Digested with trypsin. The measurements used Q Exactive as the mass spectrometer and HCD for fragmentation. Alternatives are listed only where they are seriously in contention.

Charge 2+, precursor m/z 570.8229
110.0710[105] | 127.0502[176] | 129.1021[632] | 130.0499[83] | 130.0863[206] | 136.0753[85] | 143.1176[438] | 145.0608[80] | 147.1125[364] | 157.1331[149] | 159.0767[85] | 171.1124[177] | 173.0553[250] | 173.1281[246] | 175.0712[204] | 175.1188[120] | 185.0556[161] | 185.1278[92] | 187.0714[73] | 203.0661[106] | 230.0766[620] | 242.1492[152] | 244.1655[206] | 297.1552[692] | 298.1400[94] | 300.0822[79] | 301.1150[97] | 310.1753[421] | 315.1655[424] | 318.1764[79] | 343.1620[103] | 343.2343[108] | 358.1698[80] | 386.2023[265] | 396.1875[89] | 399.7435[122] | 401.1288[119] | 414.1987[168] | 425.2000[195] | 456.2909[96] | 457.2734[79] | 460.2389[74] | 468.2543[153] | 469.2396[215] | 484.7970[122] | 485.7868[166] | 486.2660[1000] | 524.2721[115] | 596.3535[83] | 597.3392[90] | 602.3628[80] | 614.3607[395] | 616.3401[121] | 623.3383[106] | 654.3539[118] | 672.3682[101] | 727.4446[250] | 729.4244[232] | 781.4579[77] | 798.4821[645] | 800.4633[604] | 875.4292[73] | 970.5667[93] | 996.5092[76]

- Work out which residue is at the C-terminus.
  Lysine, i.e. K.

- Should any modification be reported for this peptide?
  Negative.

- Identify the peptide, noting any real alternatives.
  1. GDGIAIKPAGNK (99%)

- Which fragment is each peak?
  129.10 y1-H2O, 130.09 y1-NH3, 145.06 a2, 147.11 y1, 173.06 b2, 230.08 b3, 242.15 internal GIA, 315.17 a4, 318.18 y3, 343.16 b4, 386.20 a5, 396.19 b5-H2O, 399.74 y8(2+), 414.20 b5, 456.29 y9(2+), 469.24 y5-NH3, 484.80 y10(2+), 486.27 y5, 597.34 y6-NH3, 614.36 y6, 727.44 y7, 781.46 y8-NH3, 798.48 y8